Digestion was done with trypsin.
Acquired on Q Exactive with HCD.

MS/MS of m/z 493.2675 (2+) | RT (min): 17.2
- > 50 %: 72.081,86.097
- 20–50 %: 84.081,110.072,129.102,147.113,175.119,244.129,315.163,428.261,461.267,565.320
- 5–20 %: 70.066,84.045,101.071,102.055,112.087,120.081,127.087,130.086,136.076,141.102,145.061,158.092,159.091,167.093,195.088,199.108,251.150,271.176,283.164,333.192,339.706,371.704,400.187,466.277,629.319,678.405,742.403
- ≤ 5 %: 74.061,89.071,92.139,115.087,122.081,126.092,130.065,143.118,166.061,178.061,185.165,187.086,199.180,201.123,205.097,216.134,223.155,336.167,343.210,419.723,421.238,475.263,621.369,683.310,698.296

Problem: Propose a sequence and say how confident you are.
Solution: SGVLHGLM[Oxidation]R
How sure: 95%

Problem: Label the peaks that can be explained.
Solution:
175.119,y1
629.319,y5
315.163,y5(2+)
742.403,y6
371.704,y6(2+)
421.238,y7(2+)
145.061,b2
244.129,b3
158.092,y1-NH3
428.261,y4-CH4SO
565.320,y5-CH4SO
283.164,y5-CH4SO(2+)
678.405,y6-CH4SO
339.706,y6-CH4SO(2+)
216.134,a3
461.267,precursor-CH4SO(2+)
167.093,HG-CO internal
195.088,HG internal
223.155,LH-CO internal
251.150,LH internal
72.081,Imm-V
86.097,Imm-L/I
110.072,Imm-H
112.087,Imm-R-NH3

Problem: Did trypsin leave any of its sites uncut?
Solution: No missed cleavages.

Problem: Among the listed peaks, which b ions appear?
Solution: b2 and b3.

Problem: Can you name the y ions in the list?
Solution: y1, y5, y6 and y7.

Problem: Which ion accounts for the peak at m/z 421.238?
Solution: m/z: 421.238 | Ion: y7(2+) | Description: the last 7 residues (VLHGLMR), charge 2+